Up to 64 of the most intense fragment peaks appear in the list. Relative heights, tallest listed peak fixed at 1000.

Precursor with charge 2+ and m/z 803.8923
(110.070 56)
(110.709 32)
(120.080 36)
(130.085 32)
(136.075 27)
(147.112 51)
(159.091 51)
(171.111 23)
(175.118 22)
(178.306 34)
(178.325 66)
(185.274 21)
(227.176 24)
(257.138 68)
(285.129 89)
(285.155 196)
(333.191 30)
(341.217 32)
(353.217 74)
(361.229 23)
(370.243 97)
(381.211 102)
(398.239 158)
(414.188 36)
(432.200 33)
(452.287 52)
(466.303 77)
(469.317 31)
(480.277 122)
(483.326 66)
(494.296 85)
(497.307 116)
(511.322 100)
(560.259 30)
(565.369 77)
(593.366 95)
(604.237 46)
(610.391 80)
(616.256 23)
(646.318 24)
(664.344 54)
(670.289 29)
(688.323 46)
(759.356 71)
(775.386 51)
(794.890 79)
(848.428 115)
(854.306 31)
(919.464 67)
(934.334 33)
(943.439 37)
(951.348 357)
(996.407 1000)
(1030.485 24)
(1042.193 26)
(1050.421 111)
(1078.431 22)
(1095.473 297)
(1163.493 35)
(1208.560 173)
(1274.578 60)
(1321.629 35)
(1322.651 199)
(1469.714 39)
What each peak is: {"147.112": "y1 +K", "333.191": "y2 +W", "664.344": "y5 +PSF", "848.428": "y7 +PS", "919.464": "y8 +A", "1322.651": "y11 +FQQ", "1469.714": "y12 +F", "285.129": "b2 +HF", "432.200": "b3 +F", "560.259": "b4 +Q", "688.323": "b5 +Q", "759.356": "b6 +A", "943.439": "b8 +PS", "1274.578": "b11 +PSF", "130.085": "y1-NH3", "1030.485": "y9-NH3", "414.188": "b3-H2O", "257.138": "a2", "794.890": "parent-H2O(2+)", "110.070": "imm H", "120.080": "imm F", "159.091": "imm W"}
Matches:
  HFFQQAPSPSFWK [99%]
Mods: none; Calculated mass: 1605.7728 Da; Matched intensity: 24%; Measured neutral mass: 1605.770 Da; Residues the ladder does not order: P7-S8, P9-F11

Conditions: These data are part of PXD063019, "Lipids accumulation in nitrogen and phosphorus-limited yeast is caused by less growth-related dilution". The study's record names Yarrowia lipolytica and Rhodotorula toruloides. Recorded for this sample: strain: IFO0880; material: cells; method: label-free data-dependent acquisition, Orbitrap Fusion Lumos. Enzymatic digestion was performed using trypsin. The peptide ions were fragmented by HCD.